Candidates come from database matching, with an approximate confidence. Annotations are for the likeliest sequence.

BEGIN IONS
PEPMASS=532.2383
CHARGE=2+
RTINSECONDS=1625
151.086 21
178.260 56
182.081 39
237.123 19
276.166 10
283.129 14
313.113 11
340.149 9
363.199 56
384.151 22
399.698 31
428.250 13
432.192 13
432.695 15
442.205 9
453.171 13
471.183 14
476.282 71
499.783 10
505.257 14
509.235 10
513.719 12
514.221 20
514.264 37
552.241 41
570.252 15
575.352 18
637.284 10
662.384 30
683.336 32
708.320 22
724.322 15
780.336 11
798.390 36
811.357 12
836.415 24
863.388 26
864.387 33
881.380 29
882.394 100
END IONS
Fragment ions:
182.081	y1 +Y
340.149	y3 +SA
863.388	y8
724.322	b7
811.357	b8 +S
882.394	b9 +A
864.387	b9-H2O
432.695	b9-H2O^2
509.235	internal ELEH
Peptide call: AELEHGSSAY
Confidence: 0.99
Alternative assignments: none in contention
Intensity explained: 26%
Cleavages seen: 4 of 9
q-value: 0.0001
From protein: Neuronal pentraxin receptor (NPTXR, O95502)
Protein's organism: Homo sapiens
Observed mass: 1062.462 Da
Residues the ladder does not order: A1-E2, L3-S7
Likely interfering peptide: ESGGASVISTR/2 at m/z 532.27, with y2 276.166, y3 363.199, y4 476.282, y5 575.352, y6 662.384

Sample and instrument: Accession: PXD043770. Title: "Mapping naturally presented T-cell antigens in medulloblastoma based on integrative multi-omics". The sample under study is from Homo sapiens. Sample details: material: brain tumor tissue; clinical group: medulloblastoma; extract: HLA class I immunoprecipitation (W6/32). Digestion protocol: none (no protease). Acquisition details: instrument Orbitrap Fusion Lumos, fragmentation CID.